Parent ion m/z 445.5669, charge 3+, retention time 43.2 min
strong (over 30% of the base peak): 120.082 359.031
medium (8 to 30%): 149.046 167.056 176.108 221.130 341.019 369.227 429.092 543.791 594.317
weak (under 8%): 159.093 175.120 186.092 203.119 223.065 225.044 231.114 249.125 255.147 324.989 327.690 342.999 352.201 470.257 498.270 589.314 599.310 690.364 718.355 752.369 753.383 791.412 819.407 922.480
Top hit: FTFGLDREPPR [very high]
Mass error: +0.7 ppm; Intensity explained: 46%; Bond coverage: 7 of 10; Protein match: Interleukin-4 receptor subunit alpha (IL4R, P24394); Residues: 653-663; Species: Homo sapiens
Assigned peaks: 175.120 y(1), 369.227 y(3), 498.270 y(4), 327.690 y(5)(2+), 470.257 y(8)(2+), 543.791 y(9)(2+), 594.317 y(10)(2+), 249.125 b(2), 255.147 y(2)-17, 352.201 y(3)-17, 752.369 y(6)-17, 922.480 y(8)-17, 231.114 b(2)-18, 221.130 a(2), 120.082 immonium F

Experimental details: Species of origin: Homo sapiens. These are HCD spectra.